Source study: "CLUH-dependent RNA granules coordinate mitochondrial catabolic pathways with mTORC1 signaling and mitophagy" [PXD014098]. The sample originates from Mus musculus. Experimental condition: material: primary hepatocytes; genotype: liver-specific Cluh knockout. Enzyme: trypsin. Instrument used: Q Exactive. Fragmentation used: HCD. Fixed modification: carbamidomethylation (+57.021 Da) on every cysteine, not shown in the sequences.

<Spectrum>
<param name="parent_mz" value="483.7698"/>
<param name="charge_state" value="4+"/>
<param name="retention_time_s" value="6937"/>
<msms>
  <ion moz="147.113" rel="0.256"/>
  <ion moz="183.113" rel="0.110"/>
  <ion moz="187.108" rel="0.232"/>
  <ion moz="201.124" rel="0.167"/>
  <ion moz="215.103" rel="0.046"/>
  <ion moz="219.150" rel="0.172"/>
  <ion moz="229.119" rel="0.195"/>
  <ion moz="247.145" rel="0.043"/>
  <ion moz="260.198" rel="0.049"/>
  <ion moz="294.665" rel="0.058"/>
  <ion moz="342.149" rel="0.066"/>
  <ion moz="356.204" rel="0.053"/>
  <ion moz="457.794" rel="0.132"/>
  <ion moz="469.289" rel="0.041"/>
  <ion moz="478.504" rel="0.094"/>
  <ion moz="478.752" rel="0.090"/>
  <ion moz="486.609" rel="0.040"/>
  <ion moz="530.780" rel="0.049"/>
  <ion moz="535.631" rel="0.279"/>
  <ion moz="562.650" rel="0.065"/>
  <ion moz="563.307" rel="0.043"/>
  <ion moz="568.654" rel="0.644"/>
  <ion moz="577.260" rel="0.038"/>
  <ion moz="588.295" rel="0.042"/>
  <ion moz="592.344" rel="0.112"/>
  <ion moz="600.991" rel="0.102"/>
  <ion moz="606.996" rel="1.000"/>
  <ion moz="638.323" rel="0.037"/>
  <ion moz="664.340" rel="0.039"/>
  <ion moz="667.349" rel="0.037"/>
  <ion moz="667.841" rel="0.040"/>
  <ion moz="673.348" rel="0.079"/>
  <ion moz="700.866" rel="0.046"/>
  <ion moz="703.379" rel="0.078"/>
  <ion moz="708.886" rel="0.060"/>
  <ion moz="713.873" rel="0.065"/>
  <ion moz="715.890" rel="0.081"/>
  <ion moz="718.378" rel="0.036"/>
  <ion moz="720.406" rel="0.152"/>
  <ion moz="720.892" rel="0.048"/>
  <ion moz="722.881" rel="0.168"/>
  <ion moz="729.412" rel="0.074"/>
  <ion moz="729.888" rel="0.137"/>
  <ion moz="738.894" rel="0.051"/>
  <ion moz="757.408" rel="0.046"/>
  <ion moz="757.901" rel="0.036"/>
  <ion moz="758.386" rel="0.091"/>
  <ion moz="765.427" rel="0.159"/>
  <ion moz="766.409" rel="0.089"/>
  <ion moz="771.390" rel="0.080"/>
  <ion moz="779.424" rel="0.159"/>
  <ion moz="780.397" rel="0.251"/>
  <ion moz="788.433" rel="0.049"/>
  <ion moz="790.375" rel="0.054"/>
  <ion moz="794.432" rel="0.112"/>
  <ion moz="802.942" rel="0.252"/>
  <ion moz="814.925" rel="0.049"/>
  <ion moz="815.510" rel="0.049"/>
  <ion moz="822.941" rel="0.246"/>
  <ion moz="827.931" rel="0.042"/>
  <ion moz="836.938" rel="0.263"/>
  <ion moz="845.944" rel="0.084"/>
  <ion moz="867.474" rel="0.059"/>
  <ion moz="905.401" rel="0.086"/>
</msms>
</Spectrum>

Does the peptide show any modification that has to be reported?
No reportable modification.

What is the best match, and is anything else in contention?
#1 IDVFEREEVGGRLATLK: 0.99

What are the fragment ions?
  147.11 y1 +K
  260.20 y2 +L
  815.51 y8
  457.79 y9++ +V
  729.41 y13++
  486.61 y13+++
  802.94 y14++ +F
  535.63 y14+++
  568.65 y15+++ +V
  607.00 y16+++ +D
  229.12 b2 +ID
  836.94 b15++
  720.41 y13-H2O++
  720.89 y13-NH3++
  794.43 y14-NH3++
  827.93 b15-H2O++
  201.12 a2
  187.11 int. DV-CO
  215.10 int. DV
  219.15 int. VF-CO
  247.15 int. VF

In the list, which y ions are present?
y1, y2, y8, y9, y13, y14, y15 and y16.

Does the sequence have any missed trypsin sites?
2: after R6 and R12.

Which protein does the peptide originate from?
Prenylcysteine oxidase 1 (Pcyox1, Q9CQF9), residues 63 to 79.

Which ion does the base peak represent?
m/z 606.996, ion y16+++, the last 16 residues (DVFEREEVGGRLATLK), charge 3+.